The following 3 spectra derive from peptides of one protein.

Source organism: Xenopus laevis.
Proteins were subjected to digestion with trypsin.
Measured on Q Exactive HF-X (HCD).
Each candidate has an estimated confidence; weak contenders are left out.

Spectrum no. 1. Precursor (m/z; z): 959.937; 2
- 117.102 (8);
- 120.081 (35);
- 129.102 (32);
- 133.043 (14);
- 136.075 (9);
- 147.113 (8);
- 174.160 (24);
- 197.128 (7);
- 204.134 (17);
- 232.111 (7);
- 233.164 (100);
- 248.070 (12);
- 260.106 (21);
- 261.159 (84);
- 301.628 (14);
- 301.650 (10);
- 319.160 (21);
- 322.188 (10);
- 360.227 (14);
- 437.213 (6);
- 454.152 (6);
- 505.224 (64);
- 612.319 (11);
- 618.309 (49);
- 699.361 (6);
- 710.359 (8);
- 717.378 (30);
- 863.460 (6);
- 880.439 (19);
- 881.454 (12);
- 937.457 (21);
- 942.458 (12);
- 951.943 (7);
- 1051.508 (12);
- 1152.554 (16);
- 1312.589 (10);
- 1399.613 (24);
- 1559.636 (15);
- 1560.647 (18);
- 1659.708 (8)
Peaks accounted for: 233.164 a2 | 261.159 b2 | 505.224 y5 | 618.309 y6 | 120.081 imm F | 129.102 y1-H2O | 717.378 y7 | 1399.613 y13 | 260.106 int. VC(cam) | 937.457 y9 | 319.160 y3 | 880.439 y8 | 1560.647 y14 13C | 204.134 y2 | 1152.554 y11 | 1559.636 y14 | 360.227 b3 | 133.043 imm C(cam) | 1051.508 y10 | 248.070 int. C(cam)S | 1312.589 y12 | 136.075 imm Y | 147.113 y1 | 232.111 int. VC(cam)-CO | 699.361 y7-H2O
Call: FIVC(cam)SC(cam)TNGYVLGEN(deam)GK
Conf.: secure, 99%

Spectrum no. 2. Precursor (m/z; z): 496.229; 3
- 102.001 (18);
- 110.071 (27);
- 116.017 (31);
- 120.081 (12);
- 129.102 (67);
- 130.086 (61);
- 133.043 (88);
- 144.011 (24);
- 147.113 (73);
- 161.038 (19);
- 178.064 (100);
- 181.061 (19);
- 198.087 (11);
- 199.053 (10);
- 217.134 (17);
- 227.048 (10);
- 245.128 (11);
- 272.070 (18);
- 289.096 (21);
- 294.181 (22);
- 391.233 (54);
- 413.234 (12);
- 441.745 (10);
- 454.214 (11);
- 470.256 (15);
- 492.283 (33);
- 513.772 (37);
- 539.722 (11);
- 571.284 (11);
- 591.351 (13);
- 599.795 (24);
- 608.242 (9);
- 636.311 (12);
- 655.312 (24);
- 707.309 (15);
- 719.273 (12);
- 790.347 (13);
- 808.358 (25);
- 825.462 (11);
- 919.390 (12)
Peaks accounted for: 133.043 a1 | 147.113 y1 | 129.102 y1-H2O | 130.086 y1-NH3 | 391.233 y3 | 513.772 y10 2+ | 492.283 y4 | 110.071 imm H | 599.795 y12 2+ | 655.312 y13-NH3 2+ | 294.181 y2 | 289.096 b2 | 272.070 b2-NH3 | 217.134 int. PF-CO | 470.256 y9 2+ | 591.351 y5 | 413.234 y7 2+ | 120.081 imm F | 245.128 int. PF | 825.462 y7 | 539.722 b11-H2O 2+ | 571.284 y11 2+ | 441.745 y8 2+
Call: C(cam)QGDSGGPHVTPFK
Conf.: secure, 99%

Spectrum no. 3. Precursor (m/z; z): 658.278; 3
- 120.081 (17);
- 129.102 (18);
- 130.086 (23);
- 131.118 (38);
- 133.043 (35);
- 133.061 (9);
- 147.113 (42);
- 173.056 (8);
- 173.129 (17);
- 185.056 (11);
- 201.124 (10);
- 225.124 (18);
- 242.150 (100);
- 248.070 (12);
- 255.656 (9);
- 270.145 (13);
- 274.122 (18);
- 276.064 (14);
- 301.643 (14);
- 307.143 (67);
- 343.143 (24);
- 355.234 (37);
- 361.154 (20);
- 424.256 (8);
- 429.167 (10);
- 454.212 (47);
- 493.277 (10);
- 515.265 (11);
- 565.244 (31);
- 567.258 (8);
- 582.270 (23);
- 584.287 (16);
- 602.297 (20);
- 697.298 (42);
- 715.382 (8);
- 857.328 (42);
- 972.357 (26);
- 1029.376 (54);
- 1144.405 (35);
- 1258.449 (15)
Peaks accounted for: 242.150 b2 | 307.143 y2 | 1029.376 y8 | 454.212 y3 | 147.113 y1 | 697.298 y5 | 857.328 y6 | 355.234 b3 | 133.043 imm C(cam) | 1144.405 y9 | 565.244 y4-NH3 | 972.357 y7 | 343.143 int. LC(cam)S-H2O | 130.086 y1-NH3 | 582.270 y4 | 361.154 int. LC(cam)S | 602.297 b5 | 225.124 b2-NH3 | 129.102 y1-H2O | 274.122 int. LC(cam) | 173.129 int. SL-CO | 120.081 imm F | 584.287 b5-H2O | 1258.449 y10 | 276.064 int. DC(cam) | 248.070 int. C(cam)S | 515.265 b4 | 429.167 y6 2+ | 201.124 int. SL | 173.056 int. N(deam)G | 715.382 b6
Call: LQLC(cam)SLNN(deam)GDC(cam)DQFC(cam)K
Conf.: secure, 98%

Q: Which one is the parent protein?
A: coagulation factor Xa (f10.L, Q6PAG2).

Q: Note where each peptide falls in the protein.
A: LQLCSLNNGDCDQFCK (125-140), FIVCSCTNGYVLGENGK (145-161), CQGDSGGPHVTPFK (406-419).

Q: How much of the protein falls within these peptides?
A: Residue count: 47 covered of 462 total (10%).